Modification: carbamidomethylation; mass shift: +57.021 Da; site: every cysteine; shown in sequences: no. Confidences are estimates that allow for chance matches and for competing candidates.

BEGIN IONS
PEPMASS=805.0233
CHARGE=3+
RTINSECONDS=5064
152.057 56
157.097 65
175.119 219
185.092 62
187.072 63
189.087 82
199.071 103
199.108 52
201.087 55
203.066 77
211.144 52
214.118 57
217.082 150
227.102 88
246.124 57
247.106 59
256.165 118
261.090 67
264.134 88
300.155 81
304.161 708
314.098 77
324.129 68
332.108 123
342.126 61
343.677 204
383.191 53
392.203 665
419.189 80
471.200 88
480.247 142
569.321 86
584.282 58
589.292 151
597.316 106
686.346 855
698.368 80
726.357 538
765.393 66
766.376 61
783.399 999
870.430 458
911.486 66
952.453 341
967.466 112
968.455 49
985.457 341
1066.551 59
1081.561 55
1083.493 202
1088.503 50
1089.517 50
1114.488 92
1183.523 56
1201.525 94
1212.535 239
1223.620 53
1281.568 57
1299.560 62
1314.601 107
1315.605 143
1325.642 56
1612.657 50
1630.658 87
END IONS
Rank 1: AALFGHEPEMESEDSPPGLDER
Match confidence: 99%
Could also be: -
Monoisotopic mass: 2412.0540 Da; Backbone bonds with an ion: 15 of 21; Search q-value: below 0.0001; Source protein: Uncharacterized protein (SPO3322, Q5LN90); Organism: Ruegeria pomeroyi; Stretches of unproven order: A1-L3, F4-H6, P8-E9, G18-L19
Fragment annotation: 175.119 = y1, 304.161 = y2, 419.189 = y3, 589.292 = y5, 686.346 = y6, 343.677 = y6 2+, 783.399 = y7, 392.203 = y7 2+, 870.430 = y8, 985.457 = y9, 1201.525 = y11, 256.165 = b3, 597.316 = b6, 726.357 = b7, 952.453 = b9, 1083.493 = b10, 1212.535 = b11, 1299.560 = b12, 1630.658 = b15, 765.393 = y7-H2O, 766.376 = y7-NH3, 1183.523 = y11-H2O, 1612.657 = b15-H2O, 569.321 = a6, 157.097 = int SP-CO, 185.092 = int SP, 189.087 = int ES-CO, 199.071 = int ES-H2O, 199.108 = int EP-CO, 203.066 = int DS, 217.082 = int ES, 227.102 = int EP, 261.090 = int EM, 314.098 = int SED-H2O, 324.129 = int GHE, 332.108 = int SED, 383.191 = int PGLD, 471.200 = int FGHE, 480.247 = int PPGLD

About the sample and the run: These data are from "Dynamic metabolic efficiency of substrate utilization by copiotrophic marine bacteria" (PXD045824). Species in the dataset: Alteromonas macleodii and Ruegeria pomeroyi DSS-3. Cleavage enzyme: trypsin. The instrument was Orbitrap Fusion.